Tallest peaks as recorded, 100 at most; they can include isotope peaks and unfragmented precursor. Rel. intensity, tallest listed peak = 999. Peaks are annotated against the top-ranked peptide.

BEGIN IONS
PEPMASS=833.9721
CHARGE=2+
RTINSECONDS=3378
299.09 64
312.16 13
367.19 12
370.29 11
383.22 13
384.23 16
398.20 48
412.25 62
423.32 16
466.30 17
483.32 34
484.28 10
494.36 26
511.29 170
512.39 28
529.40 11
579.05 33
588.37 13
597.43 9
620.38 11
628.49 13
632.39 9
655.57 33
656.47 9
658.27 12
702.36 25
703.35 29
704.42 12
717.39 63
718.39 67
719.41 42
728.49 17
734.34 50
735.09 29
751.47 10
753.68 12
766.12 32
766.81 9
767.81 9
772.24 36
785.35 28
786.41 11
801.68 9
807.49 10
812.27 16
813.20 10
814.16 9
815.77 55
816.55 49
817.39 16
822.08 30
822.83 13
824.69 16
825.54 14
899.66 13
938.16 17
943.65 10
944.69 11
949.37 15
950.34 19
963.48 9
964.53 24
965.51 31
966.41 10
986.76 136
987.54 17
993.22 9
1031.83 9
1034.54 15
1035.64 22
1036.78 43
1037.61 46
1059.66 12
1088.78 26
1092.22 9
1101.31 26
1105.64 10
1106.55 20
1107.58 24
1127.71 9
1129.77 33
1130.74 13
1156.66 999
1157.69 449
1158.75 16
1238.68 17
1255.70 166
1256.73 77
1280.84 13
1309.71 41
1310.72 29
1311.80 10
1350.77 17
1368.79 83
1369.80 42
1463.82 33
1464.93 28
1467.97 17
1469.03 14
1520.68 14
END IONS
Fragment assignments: b3 = 299.09, b4 = 412.25, b5-NH3 = 494.36, b5 = 511.29, b5 iso1 = 512.39, y11^2 = 579.05, y14^2 = 734.34, y11 = 1156.66, y11 iso1 = 1157.69, y12 = 1255.70, y12 iso1 = 1256.73, y13 = 1368.79, y13 iso1 = 1369.80, b14 = 1463.82, b14 iso1 = 1464.93
Rank 1: AQVIVPDDQLSLAIGK
Estimated probability: 0.99
Not ruled out: none
Formula: C74H127N19O24
Monoisotopic mass: 1665.9301 Da
Precursor error: -0.3 ppm
Explained intensity: 56%
Backbone bonds with an ion: 5 of 15
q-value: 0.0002
Observed mass: 1665.930 Da

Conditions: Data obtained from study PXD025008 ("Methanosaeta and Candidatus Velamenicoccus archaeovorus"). Sample conditions: run type: fraction series; organism: Methanosaeta and Candidatus Velamenicoccus archaeovorus (enrichment culture); material: cells; medium: methanogenic medium with limonene as carbon source; extract: 10 000 S pellet (10kS cells); fraction: gel slice 04. Cleavage enzyme: trypsin. The instrument was LTQ Orbitrap Velos, and the fragmentation method was CID. Fragments were measured at unit resolution, so match them within 0.5 m/z.